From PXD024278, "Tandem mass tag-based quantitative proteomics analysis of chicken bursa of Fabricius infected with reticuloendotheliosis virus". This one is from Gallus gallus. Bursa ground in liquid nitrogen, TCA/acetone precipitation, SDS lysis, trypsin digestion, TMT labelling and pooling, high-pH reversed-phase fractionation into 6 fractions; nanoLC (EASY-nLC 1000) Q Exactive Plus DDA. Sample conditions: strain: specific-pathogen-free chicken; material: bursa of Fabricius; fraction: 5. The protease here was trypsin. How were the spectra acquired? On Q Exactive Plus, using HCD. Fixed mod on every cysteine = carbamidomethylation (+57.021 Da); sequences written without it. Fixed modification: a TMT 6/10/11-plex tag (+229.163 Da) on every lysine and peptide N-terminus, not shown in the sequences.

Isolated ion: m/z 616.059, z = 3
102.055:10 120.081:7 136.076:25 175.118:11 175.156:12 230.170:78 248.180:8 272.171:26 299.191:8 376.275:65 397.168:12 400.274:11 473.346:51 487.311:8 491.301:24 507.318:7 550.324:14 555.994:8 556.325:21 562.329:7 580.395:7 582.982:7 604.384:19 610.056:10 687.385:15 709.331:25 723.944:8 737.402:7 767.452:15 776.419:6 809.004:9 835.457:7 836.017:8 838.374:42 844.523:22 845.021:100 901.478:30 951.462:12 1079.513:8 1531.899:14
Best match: GLSAEVDVLKK (prob. 99%)
Modified residues: only the fixed ones
Elemental formula: C75[13C]12H151N16[15N]3O23
Bonds covered: 5 of 10
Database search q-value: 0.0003
Organism: Gallus gallus
Residues whose order the peaks leave open: G1-L2, A4-E5, V6-D7, V8-K10
Annotated peaks:
| m/z | ion |
|---|---|
| 230.170 | intact tag |
| 376.275 | y(1) |
| 473.346 | y(4) 2+ |
| 901.478 | b(7) |
| 687.385 | b(5) |
| 400.274 | b(2) |
| 610.056 | precursor-H2O 3+ |
| 102.055 | Imm-E |
| 487.311 | b(3) |
| 723.944 | y(9) 2+ |
| 580.395 | y(6) 2+ |
Apparently also in the isolation window: SYNDELQYLDK [z=3] - y(2) 491.301, y(3) 604.384, b(4) 709.331, y(4) 767.452, b(5) 838.374, b(6) 951.462, b(7) 1079.513